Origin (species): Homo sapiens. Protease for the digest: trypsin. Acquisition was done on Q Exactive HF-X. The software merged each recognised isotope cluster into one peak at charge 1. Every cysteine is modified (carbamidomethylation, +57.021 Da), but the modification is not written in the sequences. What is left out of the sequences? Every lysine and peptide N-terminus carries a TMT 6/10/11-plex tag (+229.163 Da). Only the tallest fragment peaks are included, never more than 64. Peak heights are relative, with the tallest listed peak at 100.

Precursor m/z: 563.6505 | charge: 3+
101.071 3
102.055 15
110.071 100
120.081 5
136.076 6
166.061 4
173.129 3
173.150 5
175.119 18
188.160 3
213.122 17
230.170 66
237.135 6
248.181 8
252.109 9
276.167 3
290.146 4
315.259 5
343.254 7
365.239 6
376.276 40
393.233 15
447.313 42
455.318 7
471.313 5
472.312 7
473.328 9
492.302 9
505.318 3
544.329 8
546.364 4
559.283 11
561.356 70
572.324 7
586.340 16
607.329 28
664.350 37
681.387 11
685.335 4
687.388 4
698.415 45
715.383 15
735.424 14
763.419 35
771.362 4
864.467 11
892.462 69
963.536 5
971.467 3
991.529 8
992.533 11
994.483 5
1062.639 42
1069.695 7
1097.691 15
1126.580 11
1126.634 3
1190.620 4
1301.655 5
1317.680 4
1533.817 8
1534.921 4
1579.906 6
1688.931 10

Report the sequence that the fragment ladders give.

The precursor has m/z 563.6505 and charge 3+, which gives a neutral mass of 1687.930 Da.

From the C-terminus, the y series, with water plus one proton (19.018) as its origin:
y1 376.276: +357.258 = K(+229.16)
y2 447.313: +71.037 = A
y3 561.356: +114.043 = N
y4 698.415: +137.059 = H
MH+ - last y ion: 990.52 = residues not identified by this step

b series | from N-terminus | start H+ (1.007):
b1 393.233: +392.226 = Y with the terminal +229.16
b2 492.302: +99.069 = V
b3 607.329: +115.027 = D
b4 664.350: +57.021 = G
b5 763.419: +99.069 = V
b6 892.462: +129.043 = E
b7 991.529: +99.067 = V

Result: YVDGVEVHNAK, 1687.930 Da (calculated).

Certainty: very strong
Labelled peaks: 110.071 [imm. H] | 561.356 [y3] | 892.462 [b6] | 230.170 [cleaved tag] | 698.415 [y4] | 447.313 [y2] | 376.276 [y1] | 664.350 [b4] | 763.419 [b5] | 607.329 [b3] | 102.055 [imm. E] | 393.233 [b1] | 735.424 [a5] | 864.467 [a6] | 681.387 [y4-17] | 1688.931 [parent] | 492.302 [b2] | 252.109 [internal-HN] | 544.329 [y3-17] | 991.529 [b7] | 237.135 [internal-VH] | 365.239 [a1] | 136.076 [imm. Y] | 963.536 [a7]